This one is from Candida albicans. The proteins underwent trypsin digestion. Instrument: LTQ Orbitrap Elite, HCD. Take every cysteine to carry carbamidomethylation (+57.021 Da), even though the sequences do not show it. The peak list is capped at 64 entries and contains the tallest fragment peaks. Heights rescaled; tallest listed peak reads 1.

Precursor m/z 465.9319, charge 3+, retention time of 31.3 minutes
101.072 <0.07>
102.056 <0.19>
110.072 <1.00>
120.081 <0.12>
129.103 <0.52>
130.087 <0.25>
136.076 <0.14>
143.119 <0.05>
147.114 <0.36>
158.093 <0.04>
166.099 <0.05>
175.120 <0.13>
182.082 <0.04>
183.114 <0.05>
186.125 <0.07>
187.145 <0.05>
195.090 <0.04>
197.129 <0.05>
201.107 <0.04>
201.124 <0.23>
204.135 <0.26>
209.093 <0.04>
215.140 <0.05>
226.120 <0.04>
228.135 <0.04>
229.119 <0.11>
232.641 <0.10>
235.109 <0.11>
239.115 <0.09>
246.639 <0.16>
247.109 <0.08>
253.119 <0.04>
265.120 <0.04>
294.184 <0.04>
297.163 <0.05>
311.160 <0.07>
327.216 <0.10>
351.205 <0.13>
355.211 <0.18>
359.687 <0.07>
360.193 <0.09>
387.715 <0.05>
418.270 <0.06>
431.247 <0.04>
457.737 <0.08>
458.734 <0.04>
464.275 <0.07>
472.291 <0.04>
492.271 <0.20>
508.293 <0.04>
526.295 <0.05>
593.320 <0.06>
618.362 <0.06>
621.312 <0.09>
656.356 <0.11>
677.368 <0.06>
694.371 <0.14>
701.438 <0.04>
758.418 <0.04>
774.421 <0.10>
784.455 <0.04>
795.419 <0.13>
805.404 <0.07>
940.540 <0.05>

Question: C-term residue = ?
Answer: Lysine (K).

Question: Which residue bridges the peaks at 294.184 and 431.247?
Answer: The gap is 137.063, which matches histidine (H), residue mass 137.059.

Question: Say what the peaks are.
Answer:
147.114  y(1) +K
294.184  y(2) +F
431.247  y(3) +H
656.356  y(5) +PQ
784.455  y(6) +K
940.540  y(8) +GV
229.119  b(2) +VE
129.103  y(1)-H2O
130.087  y(1)-NH3
526.295  y(9)-NH3 2+
201.124  a(2)
101.072  Q immonium
102.056  E immonium
110.072  H immonium
120.081  F immonium

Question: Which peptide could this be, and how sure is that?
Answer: VEVQGVKPQHFK (confident)

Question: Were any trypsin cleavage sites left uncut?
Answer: No site was missed.